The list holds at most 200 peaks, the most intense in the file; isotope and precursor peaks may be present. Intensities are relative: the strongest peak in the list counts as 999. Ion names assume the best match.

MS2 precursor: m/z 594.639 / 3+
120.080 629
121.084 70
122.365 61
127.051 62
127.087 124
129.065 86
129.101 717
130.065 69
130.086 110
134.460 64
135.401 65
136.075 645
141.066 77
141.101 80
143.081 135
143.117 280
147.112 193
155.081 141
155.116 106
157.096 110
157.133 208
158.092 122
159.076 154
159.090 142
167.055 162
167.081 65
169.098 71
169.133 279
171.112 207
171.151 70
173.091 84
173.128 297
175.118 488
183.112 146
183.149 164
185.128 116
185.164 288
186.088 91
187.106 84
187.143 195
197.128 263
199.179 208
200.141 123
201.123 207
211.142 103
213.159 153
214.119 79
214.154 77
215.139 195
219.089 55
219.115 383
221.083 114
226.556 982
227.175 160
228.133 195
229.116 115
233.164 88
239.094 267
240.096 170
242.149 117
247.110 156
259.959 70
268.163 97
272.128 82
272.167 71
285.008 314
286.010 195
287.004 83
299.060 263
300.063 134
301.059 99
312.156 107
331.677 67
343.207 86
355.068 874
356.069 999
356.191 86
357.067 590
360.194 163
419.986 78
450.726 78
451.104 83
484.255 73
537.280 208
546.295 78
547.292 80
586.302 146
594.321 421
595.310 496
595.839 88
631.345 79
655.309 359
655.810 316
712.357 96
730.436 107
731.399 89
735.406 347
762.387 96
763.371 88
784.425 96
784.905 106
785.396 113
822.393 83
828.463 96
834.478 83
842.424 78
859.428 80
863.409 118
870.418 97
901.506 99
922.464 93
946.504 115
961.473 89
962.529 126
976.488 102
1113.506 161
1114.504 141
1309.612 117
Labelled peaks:
120.080,imm(F)
121.084,imm(F) M+1
158.092,y1-NH3
175.118,y1
183.112,b2-CH4SO
219.115,a2
247.110,b2
343.207,y3
360.194,b3
537.280,y5
655.309,y12²⁺
655.810,y12²⁺ M+1
784.425,b7
870.418,y8
1113.506,y10
1114.504,y10 M+1
1309.612,y12
Proposed peptide: M(ox)VILPVDQGFEHGPAR 99%
Modifications: oxidation on M1
Chemical formula: C79H124N22O23S
Backbone bonds with an ion: 9 of 15
Measured neutral mass: 1780.895 Da
Order taken from the database: M1-V2, P5-V6, G9-E11, H12-G13, P14-A15

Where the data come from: Proteins run on SDS-PAGE (short or long migration), excised from a single band, with or without cysteine reduction/alkylation, trypsin digestion; Orbitrap Exploris 480 data-dependent acquisition. The sample: material: tomb wall material. Cleavage enzyme: trypsin. Setup: Orbitrap Exploris 480, HCD.